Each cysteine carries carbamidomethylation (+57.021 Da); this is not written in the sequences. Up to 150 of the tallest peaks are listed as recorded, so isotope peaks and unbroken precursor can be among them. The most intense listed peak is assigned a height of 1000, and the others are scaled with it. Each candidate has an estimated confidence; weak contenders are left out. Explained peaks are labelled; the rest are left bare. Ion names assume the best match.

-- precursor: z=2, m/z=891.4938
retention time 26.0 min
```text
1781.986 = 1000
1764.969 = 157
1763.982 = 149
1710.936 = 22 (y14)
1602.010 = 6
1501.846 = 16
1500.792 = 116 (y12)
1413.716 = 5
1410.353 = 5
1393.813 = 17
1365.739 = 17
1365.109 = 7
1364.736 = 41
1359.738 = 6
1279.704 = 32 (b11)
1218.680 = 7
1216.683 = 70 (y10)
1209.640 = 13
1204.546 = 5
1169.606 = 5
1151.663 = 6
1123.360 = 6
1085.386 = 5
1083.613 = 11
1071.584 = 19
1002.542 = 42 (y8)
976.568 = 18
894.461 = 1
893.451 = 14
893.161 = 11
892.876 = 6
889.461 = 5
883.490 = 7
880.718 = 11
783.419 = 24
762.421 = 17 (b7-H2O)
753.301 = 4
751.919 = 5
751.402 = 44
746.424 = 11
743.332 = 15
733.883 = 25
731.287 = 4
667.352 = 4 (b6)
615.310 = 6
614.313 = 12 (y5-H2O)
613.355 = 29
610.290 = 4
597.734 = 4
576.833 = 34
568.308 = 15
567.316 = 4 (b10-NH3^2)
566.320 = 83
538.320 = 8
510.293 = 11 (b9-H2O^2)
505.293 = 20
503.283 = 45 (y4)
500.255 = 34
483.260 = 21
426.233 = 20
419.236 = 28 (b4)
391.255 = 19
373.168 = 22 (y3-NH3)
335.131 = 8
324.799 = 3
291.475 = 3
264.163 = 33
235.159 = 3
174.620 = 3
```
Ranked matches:
1) APIHFTIEKLELNEK - probable
Formula: C82H132N20O24
Precursor error: +0.4 ppm
Explained intensity: 17%
Bonds covered: 7 of 14
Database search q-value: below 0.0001
Order not shown by the fragments: P2-I3, E8-E11, L12-K15

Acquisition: Organism of origin: Homo sapiens. Proteins were digested with trypsin. Mass spectrometer used: maXis.